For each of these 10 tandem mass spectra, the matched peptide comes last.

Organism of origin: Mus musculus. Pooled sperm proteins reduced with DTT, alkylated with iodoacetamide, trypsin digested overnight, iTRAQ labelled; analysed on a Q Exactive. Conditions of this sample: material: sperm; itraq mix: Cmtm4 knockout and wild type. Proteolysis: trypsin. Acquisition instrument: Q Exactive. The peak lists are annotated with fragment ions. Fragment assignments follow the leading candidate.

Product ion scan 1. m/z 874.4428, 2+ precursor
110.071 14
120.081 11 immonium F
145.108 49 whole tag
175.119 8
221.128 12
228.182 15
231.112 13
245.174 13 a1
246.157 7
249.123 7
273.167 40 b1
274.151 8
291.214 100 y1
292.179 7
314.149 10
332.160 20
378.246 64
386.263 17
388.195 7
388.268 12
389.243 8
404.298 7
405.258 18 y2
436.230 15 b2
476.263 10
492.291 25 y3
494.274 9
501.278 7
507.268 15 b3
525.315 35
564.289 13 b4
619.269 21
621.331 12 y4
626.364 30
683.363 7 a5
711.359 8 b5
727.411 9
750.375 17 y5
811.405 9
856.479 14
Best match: (itraq4)-QYAGFSTVEESNK(itraq4)
ID confidence: 99%
Other candidates: n/a
Modified residues: an iTRAQ 4-plex tag on the N-terminus and an iTRAQ 4-plex tag on K13
Taxon: Mus musculus

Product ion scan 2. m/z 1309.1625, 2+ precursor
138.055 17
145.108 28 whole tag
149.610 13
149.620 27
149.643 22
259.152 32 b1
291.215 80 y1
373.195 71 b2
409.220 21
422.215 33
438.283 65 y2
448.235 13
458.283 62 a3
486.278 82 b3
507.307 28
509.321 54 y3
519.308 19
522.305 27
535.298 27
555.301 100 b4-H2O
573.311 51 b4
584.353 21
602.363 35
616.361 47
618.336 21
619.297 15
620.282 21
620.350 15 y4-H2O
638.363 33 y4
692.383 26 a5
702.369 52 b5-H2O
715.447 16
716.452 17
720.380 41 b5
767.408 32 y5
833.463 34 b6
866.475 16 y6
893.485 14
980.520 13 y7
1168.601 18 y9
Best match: (itraq4)-NNLSFIETSALDSTNVEEAFK(itraq4)
ID confidence: 99%
Other candidates: n/a
Modified residues: an iTRAQ 4-plex tag on the N-terminus and an iTRAQ 4-plex tag on K21
Taxon: Mus musculus

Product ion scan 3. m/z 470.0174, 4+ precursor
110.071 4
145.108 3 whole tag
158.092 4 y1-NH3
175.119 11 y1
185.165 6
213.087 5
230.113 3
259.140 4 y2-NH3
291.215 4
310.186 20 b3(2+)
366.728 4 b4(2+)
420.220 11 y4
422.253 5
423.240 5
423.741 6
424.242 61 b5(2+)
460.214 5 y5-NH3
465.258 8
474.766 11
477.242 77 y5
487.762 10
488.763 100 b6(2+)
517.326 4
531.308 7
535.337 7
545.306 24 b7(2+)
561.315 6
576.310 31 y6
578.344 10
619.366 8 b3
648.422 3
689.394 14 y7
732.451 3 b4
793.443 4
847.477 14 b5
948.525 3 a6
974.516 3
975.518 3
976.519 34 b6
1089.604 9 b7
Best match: (itraq4)-K(itraq4)SDIDEIVLVGGSTR
ID confidence: 99%
Other candidates: n/a
Modified residues: an iTRAQ 4-plex tag on the N-terminus and an iTRAQ 4-plex tag on K1
Taxon: Mus musculus

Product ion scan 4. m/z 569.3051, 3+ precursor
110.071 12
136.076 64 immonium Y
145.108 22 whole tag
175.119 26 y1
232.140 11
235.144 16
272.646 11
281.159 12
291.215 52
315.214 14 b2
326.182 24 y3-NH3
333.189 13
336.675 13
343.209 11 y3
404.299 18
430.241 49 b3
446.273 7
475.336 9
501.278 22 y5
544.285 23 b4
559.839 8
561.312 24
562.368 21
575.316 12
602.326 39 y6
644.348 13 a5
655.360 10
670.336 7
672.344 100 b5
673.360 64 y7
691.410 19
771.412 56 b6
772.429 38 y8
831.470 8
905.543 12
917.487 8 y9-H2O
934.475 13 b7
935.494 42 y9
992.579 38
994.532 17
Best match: (itraq4)-AVDNQVYVATASPAR
ID confidence: 99%
Other candidates: n/a
Modified residues: an iTRAQ 4-plex tag on the N-terminus
Taxon: Mus musculus

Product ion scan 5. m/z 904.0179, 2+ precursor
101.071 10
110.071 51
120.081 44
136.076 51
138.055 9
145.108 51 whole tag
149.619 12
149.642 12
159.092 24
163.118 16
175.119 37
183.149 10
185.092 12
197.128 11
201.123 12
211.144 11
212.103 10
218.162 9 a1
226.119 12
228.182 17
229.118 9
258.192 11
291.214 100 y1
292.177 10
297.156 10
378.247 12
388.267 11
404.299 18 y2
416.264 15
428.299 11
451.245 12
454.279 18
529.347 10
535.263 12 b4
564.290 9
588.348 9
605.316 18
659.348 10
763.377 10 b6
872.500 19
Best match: (itraq4)-TMTGLDTPVLMVIK(itraq4)
ID confidence: 90%
Other candidates: n/a
Modified residues: an iTRAQ 4-plex tag on the N-terminus and an iTRAQ 4-plex tag on K14
Taxon: Mus musculus

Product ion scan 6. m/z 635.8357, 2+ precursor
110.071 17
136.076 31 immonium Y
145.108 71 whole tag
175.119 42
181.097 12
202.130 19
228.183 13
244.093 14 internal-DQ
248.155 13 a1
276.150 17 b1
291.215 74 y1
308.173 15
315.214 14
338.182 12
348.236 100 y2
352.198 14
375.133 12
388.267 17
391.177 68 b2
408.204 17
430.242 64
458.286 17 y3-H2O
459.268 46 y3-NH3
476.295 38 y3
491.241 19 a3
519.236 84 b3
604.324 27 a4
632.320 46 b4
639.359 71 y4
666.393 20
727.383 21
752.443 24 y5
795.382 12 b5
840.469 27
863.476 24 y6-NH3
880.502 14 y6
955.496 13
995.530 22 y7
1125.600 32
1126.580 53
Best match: (itraq4)-MDQLYQGK(itraq4)
ID confidence: 99%
Other candidates: n/a
Modified residues: an iTRAQ 4-plex tag on the N-terminus and an iTRAQ 4-plex tag on K8
Taxon: Mus musculus

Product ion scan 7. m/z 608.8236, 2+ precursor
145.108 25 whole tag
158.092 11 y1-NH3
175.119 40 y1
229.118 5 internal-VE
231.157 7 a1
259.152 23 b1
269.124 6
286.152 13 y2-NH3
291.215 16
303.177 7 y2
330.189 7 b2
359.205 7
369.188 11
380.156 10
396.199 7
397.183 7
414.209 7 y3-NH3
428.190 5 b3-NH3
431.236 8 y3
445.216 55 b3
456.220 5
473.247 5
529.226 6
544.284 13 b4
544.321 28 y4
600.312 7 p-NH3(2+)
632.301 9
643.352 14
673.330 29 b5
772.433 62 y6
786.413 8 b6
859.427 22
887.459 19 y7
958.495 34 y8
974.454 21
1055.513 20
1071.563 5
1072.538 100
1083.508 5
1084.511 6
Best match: (itraq4)-NADVELQQR
ID confidence: 99%
Other candidates: n/a
Modified residues: an iTRAQ 4-plex tag on the N-terminus

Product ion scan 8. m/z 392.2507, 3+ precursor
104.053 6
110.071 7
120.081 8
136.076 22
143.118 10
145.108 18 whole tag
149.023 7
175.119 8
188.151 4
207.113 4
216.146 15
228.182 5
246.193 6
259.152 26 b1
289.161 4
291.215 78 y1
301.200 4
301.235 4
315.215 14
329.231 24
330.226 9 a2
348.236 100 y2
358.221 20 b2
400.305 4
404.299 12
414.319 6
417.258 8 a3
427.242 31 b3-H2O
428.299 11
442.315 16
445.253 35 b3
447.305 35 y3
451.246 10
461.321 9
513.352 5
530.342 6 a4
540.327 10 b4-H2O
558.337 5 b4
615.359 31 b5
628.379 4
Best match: (itraq4)-NVSIGIVGK(itraq4)
ID confidence: 99%
Other candidates: n/a
Modified residues: an iTRAQ 4-plex tag on the N-terminus and an iTRAQ 4-plex tag on K9
Taxon: Mus musculus

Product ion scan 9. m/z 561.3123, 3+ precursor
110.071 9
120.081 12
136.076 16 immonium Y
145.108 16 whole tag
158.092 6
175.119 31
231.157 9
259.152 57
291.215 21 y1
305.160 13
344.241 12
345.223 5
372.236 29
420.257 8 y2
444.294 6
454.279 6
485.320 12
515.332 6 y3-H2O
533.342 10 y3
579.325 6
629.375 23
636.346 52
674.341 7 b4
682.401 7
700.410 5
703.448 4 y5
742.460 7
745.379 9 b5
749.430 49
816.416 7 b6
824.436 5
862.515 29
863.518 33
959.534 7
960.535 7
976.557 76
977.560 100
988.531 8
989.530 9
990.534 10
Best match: (itraq4)-C(cam)QQLAAYGILEK(itraq4)
ID confidence: 90%
Other candidates: n/a
Modified residues: an iTRAQ 4-plex tag on the N-terminus, carbamidomethylation on C1 and an iTRAQ 4-plex tag on K12
Taxon: Mus musculus

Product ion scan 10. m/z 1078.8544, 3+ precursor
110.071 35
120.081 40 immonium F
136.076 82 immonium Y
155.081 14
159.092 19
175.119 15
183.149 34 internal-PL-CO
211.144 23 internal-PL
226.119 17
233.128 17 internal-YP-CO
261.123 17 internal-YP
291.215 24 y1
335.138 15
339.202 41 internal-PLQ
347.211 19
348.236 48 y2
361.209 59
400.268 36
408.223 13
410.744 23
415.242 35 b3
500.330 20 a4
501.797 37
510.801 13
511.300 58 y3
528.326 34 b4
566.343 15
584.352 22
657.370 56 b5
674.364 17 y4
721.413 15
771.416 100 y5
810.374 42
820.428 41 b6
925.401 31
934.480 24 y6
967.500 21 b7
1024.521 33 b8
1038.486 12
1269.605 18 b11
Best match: (itraq4)-VGNIEYFGMGGYYGFPLQYYPYYGK(itraq4)
ID confidence: 99%
Other candidates: n/a
Modified residues: an iTRAQ 4-plex tag on the N-terminus and an iTRAQ 4-plex tag on K25
Taxon: Mus musculus